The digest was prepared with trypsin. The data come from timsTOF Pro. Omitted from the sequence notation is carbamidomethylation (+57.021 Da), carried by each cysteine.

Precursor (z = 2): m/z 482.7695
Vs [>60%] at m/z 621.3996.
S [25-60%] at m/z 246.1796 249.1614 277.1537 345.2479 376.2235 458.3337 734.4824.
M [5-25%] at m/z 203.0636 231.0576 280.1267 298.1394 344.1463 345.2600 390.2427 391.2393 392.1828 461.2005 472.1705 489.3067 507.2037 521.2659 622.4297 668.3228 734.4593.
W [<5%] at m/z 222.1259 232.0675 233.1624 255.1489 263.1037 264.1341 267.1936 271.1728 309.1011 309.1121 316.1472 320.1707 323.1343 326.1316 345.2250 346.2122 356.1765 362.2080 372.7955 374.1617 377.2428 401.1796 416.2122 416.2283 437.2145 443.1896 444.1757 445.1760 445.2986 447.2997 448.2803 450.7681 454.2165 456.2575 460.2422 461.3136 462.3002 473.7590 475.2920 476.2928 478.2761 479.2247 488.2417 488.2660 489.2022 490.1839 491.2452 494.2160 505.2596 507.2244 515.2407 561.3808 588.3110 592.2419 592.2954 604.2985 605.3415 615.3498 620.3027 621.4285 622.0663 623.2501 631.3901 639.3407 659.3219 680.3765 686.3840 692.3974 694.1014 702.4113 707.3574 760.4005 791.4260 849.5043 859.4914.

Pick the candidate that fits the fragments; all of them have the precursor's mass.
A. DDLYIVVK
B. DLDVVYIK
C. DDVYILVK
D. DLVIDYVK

Candidate A. Matched b and y fragment ions: 10 for A, 3 for B, 4 for C and 2 for D.

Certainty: almost certain, 99%
Explained peaks:
a2: 203.0636
b2: 231.0576
y2: 246.1796
int LY-28: 249.1614
int LY: 277.1537
a3: 316.1472
b3-18: 326.1316
b3: 344.1463
y3: 345.2479
int YIV: 376.2235
int DLY: 392.1828
y4: 458.3337
prec-18^2: 473.7590
int YIVV: 475.2920
b4-18: 489.2022
int LYIV: 489.3067
b4: 507.2037
a5: 592.2954
b5: 620.3027
y5: 621.3996
y6: 734.4824
y7: 849.5043